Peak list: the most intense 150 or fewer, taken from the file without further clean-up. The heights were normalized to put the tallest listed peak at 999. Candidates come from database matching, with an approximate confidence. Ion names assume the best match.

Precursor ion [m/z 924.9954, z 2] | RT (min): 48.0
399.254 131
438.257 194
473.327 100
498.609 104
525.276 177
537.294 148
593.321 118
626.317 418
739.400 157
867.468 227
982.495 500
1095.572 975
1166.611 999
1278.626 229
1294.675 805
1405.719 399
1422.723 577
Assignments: y5 (525.28); y6 (626.32); y7 (739.40); y8 (867.47); y9 (982.50); y10 (1095.57); y11 (1166.61); y12 (1294.68); y13 (1422.72); y13-NH3 (1405.72); b5-H2O (537.29)
Sequence: EIALQQALDQITSSFGK (confidence 99%)
Modifications: none
Monoisotopic mass: 1847.9629 Da
Mass error: +7.2 ppm
Observed mass: 1847.976 Da
Residues whose order the peaks leave open: E1-L4, S13-K17

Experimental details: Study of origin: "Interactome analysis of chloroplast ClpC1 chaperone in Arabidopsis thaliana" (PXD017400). The sample was taken from Arabidopsis thaliana. Sample conditions: material: rosette leaf, StrepTactin affinity eluate. The peptides result from digestion with trypsin. Data acquired on Q Exactive.